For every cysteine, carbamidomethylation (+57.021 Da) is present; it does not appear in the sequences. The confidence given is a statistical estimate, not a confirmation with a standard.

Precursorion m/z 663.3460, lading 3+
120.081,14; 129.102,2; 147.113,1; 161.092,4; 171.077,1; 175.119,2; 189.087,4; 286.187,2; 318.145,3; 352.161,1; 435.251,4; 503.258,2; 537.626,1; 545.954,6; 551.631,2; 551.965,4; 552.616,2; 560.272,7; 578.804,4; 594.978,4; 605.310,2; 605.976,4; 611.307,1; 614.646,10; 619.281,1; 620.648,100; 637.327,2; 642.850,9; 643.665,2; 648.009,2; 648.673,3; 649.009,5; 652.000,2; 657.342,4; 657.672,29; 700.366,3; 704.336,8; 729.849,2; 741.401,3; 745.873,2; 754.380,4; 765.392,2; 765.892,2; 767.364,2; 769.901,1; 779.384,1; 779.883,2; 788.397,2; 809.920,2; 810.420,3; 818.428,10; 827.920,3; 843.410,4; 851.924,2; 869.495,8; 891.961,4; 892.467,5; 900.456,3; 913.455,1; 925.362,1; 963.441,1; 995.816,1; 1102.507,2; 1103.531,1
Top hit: STFPRDMQRPQNVQRK [very strong]
Modified residues: none; Chemical formula: C83H138N30O25S; Monoisotopic mass: 1987.0170 Da; Matched intensity: 43%; Cleavages seen: 10 of 15; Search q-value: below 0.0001
Peaks accounted for: 120.081 [Imm-F], 129.102 [y1-18], 147.113 [y1], 161.092 [a2], 171.077 [b2-18], 189.087 [b2], 286.187 [y2-17], 318.145 [b3-18], 435.251 [y7(2+)], 551.631 [y13(3+)], 551.965 [y13(3+)+i], 560.272 [b9(2+)], 642.850 [y10(2+)], 657.342 [precursor-18(3+)], 657.672 [precursor-17(3+)], 700.366 [y11(2+)], 704.336 [b6], 729.849 [b12(2+)], 769.901 [y12-17(2+)], 779.384 [b13(2+)], 779.883 [b13(2+)+i], 818.428 [y13-17(2+)], 843.410 [b14(2+)], 869.495 [y7], 891.961 [y14-17(2+)], 892.467 [y14-17(2+)+i], 963.441 [b8], 1102.507 [b9-17]

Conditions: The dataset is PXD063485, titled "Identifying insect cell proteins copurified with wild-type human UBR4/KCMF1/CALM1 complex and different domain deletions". Origin (species): Trichoplusia ni. Conditions of this sample: strain: High Five cells; material: purified recombinant human UBR4/KCMF1/CALM1 complex with copurified insect proteins; extract: HisTrap affinity and size-exclusion purification. Cleaved with trypsin. Acquisition: HCD on Orbitrap Exploris 480.